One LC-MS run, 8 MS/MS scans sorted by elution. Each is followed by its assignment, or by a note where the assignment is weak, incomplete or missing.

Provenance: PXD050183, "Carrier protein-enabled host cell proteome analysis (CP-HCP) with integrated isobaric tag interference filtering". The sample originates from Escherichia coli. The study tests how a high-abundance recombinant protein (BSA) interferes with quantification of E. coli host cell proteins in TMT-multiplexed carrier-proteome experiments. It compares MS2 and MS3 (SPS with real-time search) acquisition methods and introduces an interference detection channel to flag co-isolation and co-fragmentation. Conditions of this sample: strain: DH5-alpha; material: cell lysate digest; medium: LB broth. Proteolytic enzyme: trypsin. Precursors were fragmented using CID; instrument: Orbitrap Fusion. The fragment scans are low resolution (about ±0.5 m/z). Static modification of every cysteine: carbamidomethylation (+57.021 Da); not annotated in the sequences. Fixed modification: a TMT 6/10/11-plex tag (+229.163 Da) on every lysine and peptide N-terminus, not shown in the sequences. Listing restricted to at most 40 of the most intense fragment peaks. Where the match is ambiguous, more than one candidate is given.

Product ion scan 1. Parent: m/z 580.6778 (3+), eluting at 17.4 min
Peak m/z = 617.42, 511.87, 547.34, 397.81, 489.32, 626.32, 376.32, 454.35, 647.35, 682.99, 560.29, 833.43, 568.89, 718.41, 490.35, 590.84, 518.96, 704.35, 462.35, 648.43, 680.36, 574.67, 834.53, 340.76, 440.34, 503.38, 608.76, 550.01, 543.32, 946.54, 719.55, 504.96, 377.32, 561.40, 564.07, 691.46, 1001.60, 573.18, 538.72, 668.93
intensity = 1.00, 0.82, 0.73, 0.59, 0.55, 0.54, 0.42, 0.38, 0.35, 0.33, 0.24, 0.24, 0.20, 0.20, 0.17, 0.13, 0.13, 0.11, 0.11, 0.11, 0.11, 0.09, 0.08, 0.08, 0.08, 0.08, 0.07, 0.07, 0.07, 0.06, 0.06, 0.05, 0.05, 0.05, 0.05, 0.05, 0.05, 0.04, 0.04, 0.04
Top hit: LAEHNLDASAIK (99%)
Elemental formula: C71[13C]8H132N18[15N]2O23
Backbone bonds with an ion: 8 of 11
Source protein: Dihydrolipoyllysine-residue succinyltransferase component of 2-oxoglutarate dehydrogenase complex (sucB, P0AFG7)
Location: 122-133
Fragment annotation: 340.76 [b4++]; 376.32 [y1+]; 377.32 [y1+ 13C]; 397.81 [b5++]; 454.35 [b6++]; 489.32 [y2+]; 490.35 [y2+ 13C]; 511.87 [b7++]; 547.34 [b8++]; 560.29 [y3+]; 561.40 [y3+ 13C]; 574.67 [p-H2O+++]; 590.84 [b9++]; 617.42 [b10-H2O++]; 626.32 [b10++]; 647.35 [y4+]; 648.43 [y4+ 13C]; 680.36 [b4+]; 682.99 [b11++]; 718.41 [y5+]; 719.55 [y5+ 13C]; 833.43 [y6+]; 834.53 [y6+ 13C]; 946.54 [y7+]

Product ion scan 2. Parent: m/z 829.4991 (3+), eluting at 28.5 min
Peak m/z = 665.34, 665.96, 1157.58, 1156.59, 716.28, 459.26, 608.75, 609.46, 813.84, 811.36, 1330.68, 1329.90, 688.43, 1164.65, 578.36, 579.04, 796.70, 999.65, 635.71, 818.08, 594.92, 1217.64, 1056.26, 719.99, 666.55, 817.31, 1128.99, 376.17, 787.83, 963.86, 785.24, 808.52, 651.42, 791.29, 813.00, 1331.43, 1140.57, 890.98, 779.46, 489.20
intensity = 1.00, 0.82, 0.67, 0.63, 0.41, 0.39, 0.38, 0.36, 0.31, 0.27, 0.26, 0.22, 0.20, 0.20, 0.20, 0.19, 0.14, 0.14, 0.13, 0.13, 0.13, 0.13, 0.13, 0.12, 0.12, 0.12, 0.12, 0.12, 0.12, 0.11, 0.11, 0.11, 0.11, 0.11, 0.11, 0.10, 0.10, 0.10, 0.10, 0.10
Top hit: SKQDVSLLPEN(deam)QQALK (35%); else SKQDVSLLPENQ(deam)QALK (30%); else SKQDVSLLPENQQALK with an M+1 precursor (10%)
Either deamidation, or the instrument picked a heavier isotope.
Fragment annotation (top candidate): 376.17 [y1+]; 459.26 [b4++]; 489.20 [y2+]; 608.75 [b7++]; 635.71 [y9++]; 665.34 [b8++]; 688.43 [y4+]; 890.98 [b12-H2O++]; 963.86 [b13++]; 999.65 [b14++ or b5-NH3+]; 1056.26 [b15++]; 1140.57 [y8-NH3+]; 1157.58 [y8+]; 1329.90 [b8+]

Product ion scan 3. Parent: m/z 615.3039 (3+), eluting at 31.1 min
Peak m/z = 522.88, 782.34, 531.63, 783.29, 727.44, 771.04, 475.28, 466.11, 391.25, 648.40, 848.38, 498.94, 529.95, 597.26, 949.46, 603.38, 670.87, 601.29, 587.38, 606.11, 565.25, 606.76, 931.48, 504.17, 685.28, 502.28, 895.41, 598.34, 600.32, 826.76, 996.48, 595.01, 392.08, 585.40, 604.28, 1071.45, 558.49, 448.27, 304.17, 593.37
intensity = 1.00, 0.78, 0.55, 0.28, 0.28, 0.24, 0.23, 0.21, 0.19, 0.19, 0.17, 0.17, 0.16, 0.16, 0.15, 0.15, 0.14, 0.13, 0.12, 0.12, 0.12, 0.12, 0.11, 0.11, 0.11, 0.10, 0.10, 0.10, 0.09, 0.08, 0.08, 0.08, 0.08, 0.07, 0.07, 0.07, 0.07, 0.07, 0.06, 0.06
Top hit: GEDPGYTLYDLSER (99%)
Elemental formula: C78[13C]4H123N18[15N]O29
Backbone bonds with an ion: 7 of 13
Fragment annotation: 304.17 [y2+]; 391.25 [y3+]; 448.27 [y7++]; 475.28 [b7++]; 498.94 [y8++]; 504.17 [y4+]; 522.88 [b8-H2O++]; 531.63 [b8++]; 601.29 [y5-H2O+]; 648.40 [y11-H2O++]; 670.87 [b10++]; 685.28 [b5+]; 727.44 [b11++]; 771.04 [b12++]; 782.34 [y6+]; 783.29 [y6+ 13C]; 848.38 [b6+]; 895.41 [y7+]; 949.46 [b7+]; 996.48 [y8+]

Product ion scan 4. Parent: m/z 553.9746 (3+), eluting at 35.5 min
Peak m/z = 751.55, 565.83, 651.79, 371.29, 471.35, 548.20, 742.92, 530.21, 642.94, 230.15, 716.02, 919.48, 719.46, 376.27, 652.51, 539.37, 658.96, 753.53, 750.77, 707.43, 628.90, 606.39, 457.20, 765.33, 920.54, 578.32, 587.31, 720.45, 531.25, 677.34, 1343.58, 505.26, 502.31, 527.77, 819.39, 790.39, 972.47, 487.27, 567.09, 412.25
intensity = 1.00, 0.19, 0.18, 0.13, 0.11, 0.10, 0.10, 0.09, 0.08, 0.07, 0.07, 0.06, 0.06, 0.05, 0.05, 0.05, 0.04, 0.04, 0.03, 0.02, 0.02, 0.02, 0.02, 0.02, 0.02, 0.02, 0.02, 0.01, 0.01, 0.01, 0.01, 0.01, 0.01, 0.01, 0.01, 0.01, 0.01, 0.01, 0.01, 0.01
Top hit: NGEFIEITEK with a sodium ion in place of a proton (+21.982 Da) (unlocalised) (90%)
Source protein: Alkyl hydroperoxide reductase C (ahpC, P0AE10)
Location: 18-27
Fragment annotation: 376.27 [y1+]; 471.35 [b6++]; 530.21 [b3+]; 531.25 [b3+ 13C]; 548.20 [p-H2O+++]; 565.83 [y7++]; 606.39 [y3+]; 642.94 [b9++]; 658.96 [y9++]; 719.46 [y4+]; 720.45 [y4+ 13C]; 790.39 [b5+]

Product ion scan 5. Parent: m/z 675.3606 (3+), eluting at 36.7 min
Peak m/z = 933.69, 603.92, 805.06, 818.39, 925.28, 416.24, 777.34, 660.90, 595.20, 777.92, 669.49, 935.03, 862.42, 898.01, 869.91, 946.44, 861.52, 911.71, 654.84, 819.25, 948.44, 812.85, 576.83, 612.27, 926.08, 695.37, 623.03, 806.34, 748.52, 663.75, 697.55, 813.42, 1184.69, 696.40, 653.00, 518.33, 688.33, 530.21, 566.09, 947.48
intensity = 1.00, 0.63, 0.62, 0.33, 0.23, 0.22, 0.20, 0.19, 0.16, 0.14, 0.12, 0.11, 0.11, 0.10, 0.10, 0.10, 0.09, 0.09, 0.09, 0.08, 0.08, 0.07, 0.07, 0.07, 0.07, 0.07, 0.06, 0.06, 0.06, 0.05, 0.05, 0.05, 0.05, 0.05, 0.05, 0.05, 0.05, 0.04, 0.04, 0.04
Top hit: no reliable match

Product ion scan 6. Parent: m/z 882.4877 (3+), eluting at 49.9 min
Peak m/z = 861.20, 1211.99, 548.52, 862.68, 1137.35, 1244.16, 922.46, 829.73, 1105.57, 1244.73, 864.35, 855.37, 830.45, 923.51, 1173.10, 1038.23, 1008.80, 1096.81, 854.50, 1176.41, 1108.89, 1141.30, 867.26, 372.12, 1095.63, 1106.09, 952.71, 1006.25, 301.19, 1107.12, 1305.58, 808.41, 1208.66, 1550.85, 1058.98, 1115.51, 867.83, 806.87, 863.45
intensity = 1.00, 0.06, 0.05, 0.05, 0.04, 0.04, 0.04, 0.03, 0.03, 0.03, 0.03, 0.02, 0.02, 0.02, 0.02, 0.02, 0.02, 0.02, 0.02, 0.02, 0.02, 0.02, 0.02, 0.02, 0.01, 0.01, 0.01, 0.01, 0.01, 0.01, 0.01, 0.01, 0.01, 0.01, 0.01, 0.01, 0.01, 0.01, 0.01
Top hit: AAPTPAKPM(ox)GPN(deam)DYMVIGLAR (45%); else AAPTPAKPM(ox)GPNDYMVIGLAR with an M+1 precursor (40%)
Either deamidation, or the instrument picked a heavier isotope.
Source protein: PTS system mannose-specific EIIAB component (manX, P69799)
Location: 148-168
Fragment annotation (top candidate): 548.52 [b7++]; 862.68 [b13++]; 922.46 [y8+]; 923.51 [y8+ 13C]; 1137.35 [y19++]

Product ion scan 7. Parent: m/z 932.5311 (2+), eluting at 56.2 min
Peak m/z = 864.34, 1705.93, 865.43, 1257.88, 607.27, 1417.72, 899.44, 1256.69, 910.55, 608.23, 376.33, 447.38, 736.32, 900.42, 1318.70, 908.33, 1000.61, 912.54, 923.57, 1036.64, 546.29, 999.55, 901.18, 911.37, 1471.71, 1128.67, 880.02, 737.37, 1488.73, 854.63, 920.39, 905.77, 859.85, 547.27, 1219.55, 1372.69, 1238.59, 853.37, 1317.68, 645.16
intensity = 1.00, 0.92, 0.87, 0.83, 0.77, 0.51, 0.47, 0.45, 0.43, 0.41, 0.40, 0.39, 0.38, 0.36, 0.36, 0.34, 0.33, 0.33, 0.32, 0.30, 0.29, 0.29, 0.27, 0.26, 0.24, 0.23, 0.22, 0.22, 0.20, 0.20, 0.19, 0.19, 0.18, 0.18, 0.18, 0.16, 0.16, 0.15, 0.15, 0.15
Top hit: YVDEQ(deam)APWVVAK (90%)
Elemental formula: C82[13C]8H136N16[15N]2O24
Backbone bonds with an ion: 8 of 11
Source protein: Methionine--tRNA ligase (metG, Q8X7E7)
Location: 455-466
Fragment annotation: 376.33 [y1+]; 447.38 [y2+]; 546.29 [y3+]; 607.27 [b3+]; 608.23 [b3+ 13C]; 645.16 [y4+]; 736.32 [b4+]; 737.37 [b4+ 13C]; 923.57 [p-H2O++]; 999.55 [y7+]; 1128.67 [y8+]; 1219.55 [b8+]; 1257.88 [y9+]; 1318.70 [b9+]; 1372.69 [y10+]; 1417.72 [b10+]; 1471.71 [y11+ or b11-NH3+]; 1488.73 [b11+]

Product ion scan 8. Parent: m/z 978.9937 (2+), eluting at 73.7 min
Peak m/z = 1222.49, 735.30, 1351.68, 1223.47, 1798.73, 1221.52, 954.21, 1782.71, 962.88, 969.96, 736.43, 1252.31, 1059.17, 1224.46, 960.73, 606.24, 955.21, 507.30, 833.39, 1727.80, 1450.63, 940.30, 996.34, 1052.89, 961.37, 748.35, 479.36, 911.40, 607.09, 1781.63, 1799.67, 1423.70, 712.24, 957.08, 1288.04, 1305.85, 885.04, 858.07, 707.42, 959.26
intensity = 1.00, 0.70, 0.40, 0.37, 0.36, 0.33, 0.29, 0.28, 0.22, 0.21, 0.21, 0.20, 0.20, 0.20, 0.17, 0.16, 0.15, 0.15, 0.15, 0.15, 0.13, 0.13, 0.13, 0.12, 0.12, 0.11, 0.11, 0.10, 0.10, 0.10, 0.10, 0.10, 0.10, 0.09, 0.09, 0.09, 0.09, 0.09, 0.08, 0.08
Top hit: GGYVEPEYVQ(deam)AMLDR (95%)
Elemental formula: C84[13C]4H134N19[15N]O28S
Backbone bonds with an ion: 7 of 14
Source protein: PTS system mannitol-specific EIICBA component (mtlA, P00550)
Location: 524-538
Fragment annotation: 507.30 [b3+]; 606.24 [b4+]; 735.30 [b5+]; 736.43 [b5+ 13C]; 833.39 [y7+]; 961.37 [b7+]; 969.96 [p-H2O++]; 996.34 [y8+]; 1222.49 [y10+]; 1351.68 [y11+]; 1423.70 [b11+]; 1450.63 [y12+]; 1782.71 [b14+]